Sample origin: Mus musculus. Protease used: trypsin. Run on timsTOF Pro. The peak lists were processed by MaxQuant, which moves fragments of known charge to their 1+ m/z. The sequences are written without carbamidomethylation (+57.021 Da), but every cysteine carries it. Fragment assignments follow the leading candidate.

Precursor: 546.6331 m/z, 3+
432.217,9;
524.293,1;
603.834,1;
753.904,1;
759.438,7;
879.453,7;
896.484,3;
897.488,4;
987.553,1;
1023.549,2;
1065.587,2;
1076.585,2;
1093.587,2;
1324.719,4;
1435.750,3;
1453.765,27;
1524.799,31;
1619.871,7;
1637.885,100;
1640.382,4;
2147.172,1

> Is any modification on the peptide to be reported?
Yes. The peptide carries the following: hydroxyisobutyrylation on K9.

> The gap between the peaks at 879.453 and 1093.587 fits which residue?
They sit 214.134 apart, and that matches lysine (K) with hydroxyisobutyrylation (residue mass 214.132).

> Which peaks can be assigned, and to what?
432.217 (y3), 603.834 (b10 2+), 753.904 (y12-H2O 2+), 759.438 (y5), 879.453 (b8), 987.553 (y7), 1065.587 (a9), 1093.587 (b9), 1324.719 (y10), 1435.750 (y11-H2O), 1453.765 (y11), 1524.799 (y12), 1637.885 (precursor)

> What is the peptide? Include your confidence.
LAELHSDLK(hib)IQER
Conf.: 90%

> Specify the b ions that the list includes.
b8, b9 and b10.

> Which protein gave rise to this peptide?
Alpha-2-macroglobulin receptor-associated protein (Lrpap1, P55302), residues 79 to 91.